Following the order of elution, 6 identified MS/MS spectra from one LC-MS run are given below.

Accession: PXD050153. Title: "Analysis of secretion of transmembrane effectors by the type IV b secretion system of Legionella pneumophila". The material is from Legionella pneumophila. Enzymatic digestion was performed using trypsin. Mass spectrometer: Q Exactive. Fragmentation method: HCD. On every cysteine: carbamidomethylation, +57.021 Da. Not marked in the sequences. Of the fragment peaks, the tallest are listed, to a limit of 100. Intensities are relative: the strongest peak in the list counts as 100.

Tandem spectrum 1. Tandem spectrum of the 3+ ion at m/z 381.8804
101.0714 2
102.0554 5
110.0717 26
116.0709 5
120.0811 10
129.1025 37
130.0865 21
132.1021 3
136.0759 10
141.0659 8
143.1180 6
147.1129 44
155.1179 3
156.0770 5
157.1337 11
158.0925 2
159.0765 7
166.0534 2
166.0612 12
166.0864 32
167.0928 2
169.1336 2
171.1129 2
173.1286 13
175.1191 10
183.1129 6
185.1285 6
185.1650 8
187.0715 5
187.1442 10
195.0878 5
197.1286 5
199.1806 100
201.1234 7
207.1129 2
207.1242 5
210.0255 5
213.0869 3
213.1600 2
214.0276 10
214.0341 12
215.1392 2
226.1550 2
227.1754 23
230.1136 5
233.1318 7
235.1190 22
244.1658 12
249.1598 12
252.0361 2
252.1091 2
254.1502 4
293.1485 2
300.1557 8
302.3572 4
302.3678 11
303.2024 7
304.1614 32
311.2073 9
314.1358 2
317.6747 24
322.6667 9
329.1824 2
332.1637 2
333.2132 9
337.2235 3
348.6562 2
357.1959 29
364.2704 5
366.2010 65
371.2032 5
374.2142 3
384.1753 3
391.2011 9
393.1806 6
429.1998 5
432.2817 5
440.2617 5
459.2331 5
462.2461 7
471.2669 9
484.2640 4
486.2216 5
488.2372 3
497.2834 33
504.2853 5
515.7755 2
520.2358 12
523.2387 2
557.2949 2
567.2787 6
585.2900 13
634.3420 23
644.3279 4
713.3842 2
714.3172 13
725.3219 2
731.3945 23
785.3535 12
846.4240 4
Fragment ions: 147.1129 (y1), 303.2024 (y3), 440.2617 (y4), 497.2834 (y5), 634.3420 (y6), 317.6747 (y6++), 731.3945 (y7), 366.2010 (y7++), 846.4240 (y8), 459.2331 (y9++), 515.7755 (y10++), 227.1754 (b2), 129.1025 (y1-H2O), 130.0865 (y1-NH3), 199.1806 (a2), 252.1091 (internal GHG), 300.1557 (internal IAD), 429.1998 (internal PHGH), 486.2216 (internal PHGHG), 585.2900 (internal PHGHGV), 110.0717 (immonium H)
Best candidate: LIADPHGHGVK [99%]
Theoretical neutral mass: 1142.6196 Da | Error: -0.2 ppm | Share of listed intensity explained: 46% | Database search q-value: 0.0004

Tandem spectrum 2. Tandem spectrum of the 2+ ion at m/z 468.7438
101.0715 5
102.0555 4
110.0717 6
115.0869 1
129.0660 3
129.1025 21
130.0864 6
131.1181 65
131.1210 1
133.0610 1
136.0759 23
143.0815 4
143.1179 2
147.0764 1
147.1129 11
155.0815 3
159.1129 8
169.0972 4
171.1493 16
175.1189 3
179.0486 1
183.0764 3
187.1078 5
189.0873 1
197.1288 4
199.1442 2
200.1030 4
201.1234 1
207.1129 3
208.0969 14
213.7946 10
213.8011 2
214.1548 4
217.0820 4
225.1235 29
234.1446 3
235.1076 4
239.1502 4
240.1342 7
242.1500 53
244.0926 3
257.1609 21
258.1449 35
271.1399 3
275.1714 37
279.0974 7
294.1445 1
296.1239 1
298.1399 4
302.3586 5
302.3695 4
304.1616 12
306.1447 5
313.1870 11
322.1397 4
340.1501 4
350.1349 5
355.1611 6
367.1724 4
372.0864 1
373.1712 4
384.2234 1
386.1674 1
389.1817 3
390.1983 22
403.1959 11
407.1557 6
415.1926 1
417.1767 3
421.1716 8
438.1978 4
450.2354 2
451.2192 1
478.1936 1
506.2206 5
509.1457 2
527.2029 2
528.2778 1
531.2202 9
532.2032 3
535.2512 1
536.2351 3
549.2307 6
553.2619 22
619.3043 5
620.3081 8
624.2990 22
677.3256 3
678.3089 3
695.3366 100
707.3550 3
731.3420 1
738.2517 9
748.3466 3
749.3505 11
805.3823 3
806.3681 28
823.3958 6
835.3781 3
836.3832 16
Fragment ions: 147.1129 (y1), 275.1714 (y2), 390.1983 (y3), 553.2619 (y4), 624.2990 (y5), 695.3366 (y6), 823.3958 (y7), 242.1500 (b2), 313.1870 (b3), 384.2234 (b4), 129.1025 (y1-H2O), 130.0864 (y1-NH3), 257.1609 (y2-H2O), 258.1449 (y2-NH3), 373.1712 (y3-NH3), 535.2512 (y4-H2O), 536.2351 (y4-NH3), 677.3256 (y6-H2O), 678.3089 (y6-NH3), 805.3823 (y7-H2O), 806.3681 (y7-NH3), 403.1959 (y7-H2O++), 225.1235 (b2-NH3), 214.1548 (a2), 115.0869 (internal AA-CO), 143.0815 (internal AA), 200.1030 (internal QA), 207.1129 (internal AY-CO), 235.1076 (internal AY), 244.0926 (internal DQ), 271.1399 (internal QAA), 279.0974 (internal YD), 306.1447 (internal AAY), 350.1349 (internal AYD), 407.1557 (internal YDQ), 421.1716 (internal AAYD), 478.1936 (internal AYDQ), 101.0715 (immonium Q), 136.0759 (immonium Y)
Best candidate: LQAAYDQK [99%]
Theoretical neutral mass: 935.4712 Da | Error: +1.9 ppm | Share of listed intensity explained: 62% | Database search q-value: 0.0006
Likely also present: VSELSDER, 2+, precursor 467.73. Ions: 175.1189 (y1), 187.1078 (b2), 304.1616 (y2), 506.2206 (y4), 619.3043 (y5), 748.3466 (y6), 835.3781 (y7)

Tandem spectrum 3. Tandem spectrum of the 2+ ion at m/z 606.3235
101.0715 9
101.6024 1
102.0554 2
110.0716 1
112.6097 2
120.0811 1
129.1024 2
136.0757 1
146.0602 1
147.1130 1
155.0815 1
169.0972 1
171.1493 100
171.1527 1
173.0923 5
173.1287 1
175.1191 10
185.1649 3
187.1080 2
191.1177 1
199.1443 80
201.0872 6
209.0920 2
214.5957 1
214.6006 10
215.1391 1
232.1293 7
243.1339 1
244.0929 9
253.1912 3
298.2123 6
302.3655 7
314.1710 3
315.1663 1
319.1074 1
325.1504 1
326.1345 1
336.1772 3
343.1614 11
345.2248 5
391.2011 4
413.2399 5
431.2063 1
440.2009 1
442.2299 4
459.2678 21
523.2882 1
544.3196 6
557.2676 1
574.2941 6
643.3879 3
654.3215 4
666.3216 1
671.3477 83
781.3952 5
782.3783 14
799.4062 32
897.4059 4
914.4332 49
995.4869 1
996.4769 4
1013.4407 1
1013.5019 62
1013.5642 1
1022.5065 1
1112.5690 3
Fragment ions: 175.1191 (y1), 345.2248 (y3), 459.2678 (y4), 574.2941 (y5), 671.3477 (y6), 336.1772 (y6++), 799.4062 (y7), 914.4332 (y8), 1013.5019 (y9), 1112.5690 (y10), 199.1443 (b2), 298.2123 (b3), 413.2399 (b4), 557.2676 (y5-NH3), 654.3215 (y6-NH3), 781.3952 (y7-H2O), 782.3783 (y7-NH3), 391.2011 (y7-H2O++), 897.4059 (y8-NH3), 995.4869 (y9-H2O), 996.4769 (y9-NH3), 523.2882 (b5-H2O), 171.1493 (a2), 244.0929 (internal DQ), 314.1710 (internal VVD), 343.1614 (internal VDQ), 442.2299 (internal VVDQ), 101.0715 (immonium Q)
Best candidate: VVVDQPDNGLR [99%]
Theoretical neutral mass: 1210.6306 Da | Error: +1.5 ppm | Share of listed intensity explained: 86% | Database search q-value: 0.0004 | Source protein: HlyD family secretion protein (lpg0658, Q5ZXS3)

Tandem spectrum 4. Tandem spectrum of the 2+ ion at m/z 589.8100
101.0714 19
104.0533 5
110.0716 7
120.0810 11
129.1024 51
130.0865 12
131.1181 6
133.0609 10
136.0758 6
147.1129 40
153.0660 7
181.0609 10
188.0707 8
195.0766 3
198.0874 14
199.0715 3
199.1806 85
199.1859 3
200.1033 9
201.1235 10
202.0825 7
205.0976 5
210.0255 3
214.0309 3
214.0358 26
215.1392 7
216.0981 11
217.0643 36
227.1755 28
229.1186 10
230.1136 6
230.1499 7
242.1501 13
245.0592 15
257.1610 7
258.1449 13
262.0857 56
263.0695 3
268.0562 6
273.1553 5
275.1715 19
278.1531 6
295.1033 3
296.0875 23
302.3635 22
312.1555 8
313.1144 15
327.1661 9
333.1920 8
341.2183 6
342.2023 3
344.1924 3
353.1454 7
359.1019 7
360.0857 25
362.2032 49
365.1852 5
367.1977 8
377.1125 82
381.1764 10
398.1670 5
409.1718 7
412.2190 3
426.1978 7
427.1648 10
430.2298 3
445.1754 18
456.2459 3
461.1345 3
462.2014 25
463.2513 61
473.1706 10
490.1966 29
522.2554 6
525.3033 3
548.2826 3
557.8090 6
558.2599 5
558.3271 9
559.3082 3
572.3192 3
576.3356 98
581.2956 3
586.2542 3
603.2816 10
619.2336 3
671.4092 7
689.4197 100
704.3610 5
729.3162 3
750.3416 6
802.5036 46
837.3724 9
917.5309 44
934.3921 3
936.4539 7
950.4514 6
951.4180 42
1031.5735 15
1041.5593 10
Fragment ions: 147.1129 (y1), 275.1715 (y2), 362.2032 (y3), 463.2513 (y4), 576.3356 (y5), 689.4197 (y6), 802.5036 (y7), 917.5309 (y8), 1031.5735 (y9), 262.0857 (b2), 377.1125 (b3), 490.1966 (b4), 603.2816 (b5), 129.1024 (y1-H2O), 130.0865 (y1-NH3), 257.1610 (y2-H2O), 258.1449 (y2-NH3), 344.1924 (y3-H2O), 558.3271 (y5-H2O), 559.3082 (y5-NH3), 671.4092 (y6-H2O), 198.0874 (b2-CH4SO), 245.0592 (b2-NH3), 313.1144 (b3-CH4SO), 359.1019 (b3-H2O), 360.0857 (b3-NH3), 426.1978 (b4-CH4SO), 473.1706 (b4-NH3), 586.2542 (b5-NH3), 462.2014 (a4), 557.8090 (precursor-CH4SO++), 581.2956 (precursor-NH3++), 199.1806 (internal II-CO), 201.1235 (internal DI-CO), 215.1392 (internal LT), 216.0981 (internal SQ), 227.1755 (internal II), 229.1186 (internal DI), 342.2023 (internal DII), 430.2298 (internal LTSQ), 456.2459 (internal NDII), 101.0714 (immonium Q), 104.0533 (immonium M)
Best candidate: M(ox)NDIILTSQK [99%]
Theoretical neutral mass: 1177.6013 Da | Error: +3.5 ppm | Share of listed intensity explained: 69% | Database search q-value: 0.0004 | Source protein: Lipoprotein-releasing system ATP-binding protein LolD (lolD, Q5ZT78)

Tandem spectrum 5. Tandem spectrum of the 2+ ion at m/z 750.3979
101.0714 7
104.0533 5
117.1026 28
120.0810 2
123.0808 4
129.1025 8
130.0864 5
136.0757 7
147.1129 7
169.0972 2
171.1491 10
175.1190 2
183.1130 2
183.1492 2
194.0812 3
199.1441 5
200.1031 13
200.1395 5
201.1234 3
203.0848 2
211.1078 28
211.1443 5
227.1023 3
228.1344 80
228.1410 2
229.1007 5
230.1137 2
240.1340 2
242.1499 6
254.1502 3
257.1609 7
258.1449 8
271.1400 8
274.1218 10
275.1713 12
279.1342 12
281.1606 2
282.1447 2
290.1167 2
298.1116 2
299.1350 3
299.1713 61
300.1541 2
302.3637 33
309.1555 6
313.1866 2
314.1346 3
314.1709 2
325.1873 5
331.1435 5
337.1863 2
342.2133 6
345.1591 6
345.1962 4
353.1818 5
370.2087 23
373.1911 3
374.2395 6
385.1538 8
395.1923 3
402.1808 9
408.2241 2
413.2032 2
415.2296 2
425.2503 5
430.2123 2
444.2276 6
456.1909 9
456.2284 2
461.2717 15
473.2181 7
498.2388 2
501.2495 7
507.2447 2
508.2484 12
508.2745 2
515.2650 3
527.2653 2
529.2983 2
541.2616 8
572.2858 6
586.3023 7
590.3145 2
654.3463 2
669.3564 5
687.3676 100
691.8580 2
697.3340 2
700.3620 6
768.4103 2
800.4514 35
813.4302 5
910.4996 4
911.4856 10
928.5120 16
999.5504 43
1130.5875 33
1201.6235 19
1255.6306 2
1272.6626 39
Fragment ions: 147.1129 (y1), 275.1713 (y2), 374.2395 (y3), 461.2717 (y4), 590.3145 (y5), 687.3676 (y6), 800.4514 (y7), 928.5120 (y8), 999.5504 (y9), 1130.5875 (y10), 1201.6235 (y11), 1272.6626 (y12), 228.1344 (b2), 299.1713 (b3), 370.2087 (b4), 501.2495 (b5), 572.2858 (b6), 813.4302 (b8), 129.1025 (y1-H2O), 130.0864 (y1-NH3), 257.1609 (y2-H2O), 258.1449 (y2-NH3), 669.3564 (y6-H2O), 911.4856 (y8-NH3), 1255.6306 (y12-NH3), 691.8580 (y13-H2O++), 211.1078 (b2-NH3), 281.1606 (b3-H2O), 282.1447 (b3-NH3), 353.1818 (b4-NH3), 200.1395 (a2), 342.2133 (a4), 183.1492 (internal LP-CO), 200.1031 (internal QA), 203.0848 (internal AM), 211.1443 (internal LP), 227.1023 (internal PE), 242.1499 (internal QL), 271.1400 (internal QAA), 274.1218 (internal AAM), 313.1866 (internal AQL), 314.1346 (internal PES), 331.1435 (internal MAQ), 345.1591 (internal AAMA), 402.1808 (internal QAAM), 413.2032 (internal PESV), 444.2276 (internal MAQL), 541.2616 (internal PESVQ), 101.0714 (immonium Q), 104.0533 (immonium M)
Best candidate: VQAAMAQLPESVQK [99%]
Theoretical neutral mass: 1498.7814 Da | Error: -0.1 ppm | Share of listed intensity explained: 74% | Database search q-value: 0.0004

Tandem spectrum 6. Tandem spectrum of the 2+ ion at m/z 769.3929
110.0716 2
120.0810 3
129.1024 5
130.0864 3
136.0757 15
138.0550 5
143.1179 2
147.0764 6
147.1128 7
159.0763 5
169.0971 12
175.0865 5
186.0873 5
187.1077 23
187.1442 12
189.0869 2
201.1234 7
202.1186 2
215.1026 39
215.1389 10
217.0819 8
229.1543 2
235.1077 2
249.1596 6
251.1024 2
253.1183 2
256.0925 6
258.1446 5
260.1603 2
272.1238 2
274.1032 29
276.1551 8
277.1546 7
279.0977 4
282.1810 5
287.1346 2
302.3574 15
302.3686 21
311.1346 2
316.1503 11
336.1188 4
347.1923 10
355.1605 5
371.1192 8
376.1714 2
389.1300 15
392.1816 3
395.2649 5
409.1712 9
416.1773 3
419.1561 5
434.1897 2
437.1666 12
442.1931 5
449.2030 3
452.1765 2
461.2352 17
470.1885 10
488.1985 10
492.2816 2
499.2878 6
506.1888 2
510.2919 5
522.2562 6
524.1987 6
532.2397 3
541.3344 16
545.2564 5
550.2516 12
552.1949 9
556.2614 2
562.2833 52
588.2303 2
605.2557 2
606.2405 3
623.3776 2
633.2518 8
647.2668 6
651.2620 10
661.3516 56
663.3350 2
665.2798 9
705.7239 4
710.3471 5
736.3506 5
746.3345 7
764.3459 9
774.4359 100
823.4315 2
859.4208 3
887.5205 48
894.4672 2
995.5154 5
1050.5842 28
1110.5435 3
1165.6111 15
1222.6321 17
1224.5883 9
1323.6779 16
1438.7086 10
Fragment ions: 710.3471 (y6), 823.4315 (y7), 894.4672 (y8), 995.5154 (y9), 1110.5435 (y10), 1224.5883 (y11), 215.1389 (b2), 187.1442 (a2), 136.0757 (immonium Y)
Best candidate: TLVNDTAITAEYAR [90%]
Theoretical neutral mass: 1536.7784 Da | Error: -4.6 ppm | Share of listed intensity explained: 7% | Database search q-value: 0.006